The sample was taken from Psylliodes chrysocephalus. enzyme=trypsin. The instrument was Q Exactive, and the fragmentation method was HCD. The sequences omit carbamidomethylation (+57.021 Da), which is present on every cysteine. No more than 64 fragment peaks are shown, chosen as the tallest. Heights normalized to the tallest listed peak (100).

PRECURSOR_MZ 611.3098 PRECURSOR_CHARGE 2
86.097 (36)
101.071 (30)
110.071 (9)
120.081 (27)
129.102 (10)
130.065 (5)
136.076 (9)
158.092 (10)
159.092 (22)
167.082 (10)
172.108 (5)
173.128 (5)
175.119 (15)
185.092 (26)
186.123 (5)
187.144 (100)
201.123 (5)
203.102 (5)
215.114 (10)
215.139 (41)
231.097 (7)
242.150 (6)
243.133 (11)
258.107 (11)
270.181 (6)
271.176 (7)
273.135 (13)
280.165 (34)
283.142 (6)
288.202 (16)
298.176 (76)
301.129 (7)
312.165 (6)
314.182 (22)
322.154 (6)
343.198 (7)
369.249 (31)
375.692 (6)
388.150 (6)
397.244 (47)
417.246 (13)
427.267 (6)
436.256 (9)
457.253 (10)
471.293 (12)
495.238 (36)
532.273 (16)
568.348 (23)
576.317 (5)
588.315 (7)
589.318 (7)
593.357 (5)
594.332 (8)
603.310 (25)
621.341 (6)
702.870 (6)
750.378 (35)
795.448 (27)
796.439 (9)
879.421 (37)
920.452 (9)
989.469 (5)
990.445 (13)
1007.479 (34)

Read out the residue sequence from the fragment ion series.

The 2+ precursor at m/z 611.3098 corresponds to a neutral mass of 1220.605 Da.

y series read C-terminus first; origin at water plus a proton (19.018):
y1 175.119: +156.101 = R
y2 288.202: +113.083 = L/I
y3 417.246: +129.044 = E
y4 532.273: +115.027 = D
y5 603.310: +71.037 = A
y6 750.378: +147.068 = F
y7 879.421: +129.043 = E
y8 1007.479: +128.058 = Q
MH+ minus the last y ion: 214.13 = a gap, perhaps L/I + T

Beginning at a proton (1.007), read the b ions from the N-terminus:
b2 215.139: +214.132 = a gap, perhaps L/I + T
b3 343.198: +128.059 = Q

Result: [gap 214.132]QEFADELR, incomplete where a mass is shown. Each L may be isoleucine.

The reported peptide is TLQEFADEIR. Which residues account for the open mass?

TL accounts for the 214.132 gap (calc. 214.132).
The peptide's calculated mass is 1220.604 Da.

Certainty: 99%
What each peak is:
86.097: L/I immonium
101.071: Q immonium
120.081: F immonium
158.092: y1-NH3
175.119: y1
187.144: a2
215.139: b2
242.150: internal LQ
243.133: internal EI
258.107: internal QE
271.176: y2-NH3
288.202: y2
343.198: b3
375.692: y6²⁺
417.246: y3
495.238: y8-H2O²⁺
532.273: y4
603.310: y5
750.378: y6
879.421: y7
989.469: y8-H2O
990.445: y8-NH3
1007.479: y8